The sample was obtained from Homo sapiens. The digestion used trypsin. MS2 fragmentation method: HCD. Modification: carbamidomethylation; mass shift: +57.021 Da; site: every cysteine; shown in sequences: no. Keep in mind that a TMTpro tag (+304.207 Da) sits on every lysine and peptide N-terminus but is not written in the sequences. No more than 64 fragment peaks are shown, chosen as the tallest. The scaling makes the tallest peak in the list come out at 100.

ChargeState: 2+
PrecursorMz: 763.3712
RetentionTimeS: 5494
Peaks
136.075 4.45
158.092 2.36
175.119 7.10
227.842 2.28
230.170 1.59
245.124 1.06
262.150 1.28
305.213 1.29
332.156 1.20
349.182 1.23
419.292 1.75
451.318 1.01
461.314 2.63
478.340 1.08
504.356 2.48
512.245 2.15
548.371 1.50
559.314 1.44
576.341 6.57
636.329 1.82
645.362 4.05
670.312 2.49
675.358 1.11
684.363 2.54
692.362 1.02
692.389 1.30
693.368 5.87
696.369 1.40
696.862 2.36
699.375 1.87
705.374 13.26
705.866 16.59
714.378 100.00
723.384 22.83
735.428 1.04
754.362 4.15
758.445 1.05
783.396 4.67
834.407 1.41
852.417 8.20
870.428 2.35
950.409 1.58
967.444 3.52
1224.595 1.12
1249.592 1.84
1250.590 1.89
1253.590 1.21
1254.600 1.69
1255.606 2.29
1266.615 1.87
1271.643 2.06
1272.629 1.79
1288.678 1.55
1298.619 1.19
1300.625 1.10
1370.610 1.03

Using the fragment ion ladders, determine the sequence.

The precursor at m/z 763.3712 with charge 2+ has a neutral mass of 1524.728 Da.

Take water plus a proton (19.018) as the start and read the y series from the C-terminus:
y1 175.119: +156.101 = R
y2 262.150: +87.031 = S
y3 349.182: +87.032 = S
y4 512.245: +163.063 = Y
y6 670.312: +158.067 = perhaps A + S, or G + T (order unknown)
y7 783.396: +113.084 = L/I
Remainder from the last y ion to MH+: 742.34 = residues left unassigned

In the b series, reading runs from the N-terminus and begins at a proton (1.007):
b1 461.314: +460.307 = R with the terminal +304.21
b2 576.341: +115.027 = D

From b 576.341, y 783.396 and the neutral mass: 167.01 = S(+79.97)

Sequence with mass gaps: RDS(+79.97)L[gap 158.067]YSSR. Read L as L or I.

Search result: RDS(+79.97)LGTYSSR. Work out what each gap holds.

Gap 158.067 -> GT (158.069)
Total: 1524.726 Da calculated, 1524.728 Da from the precursor.

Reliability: confident, 99%
Fragment annotation: 714.378 = parent-H3PO4 2+ | 852.417 = y(8)-H3PO4 | 175.119 = y(1) | 576.341 = b(2) | 783.396 = y(7) | 136.075 = imm Y | 754.362 = parent-H2O 2+ | 645.362 = b(3)-H3PO4 | 967.444 = y(9)-H3PO4 | 461.314 = b(1) | 670.312 = y(6) | 158.092 = y(1)-NH3 | 512.245 = y(4) | 559.314 = b(2)-NH3 | 305.213 = whole tag | 262.150 = y(2) | 349.182 = y(3) | 332.156 = y(3)-NH3 | 245.124 = y(2)-NH3 | 758.445 = b(4)-H3PO4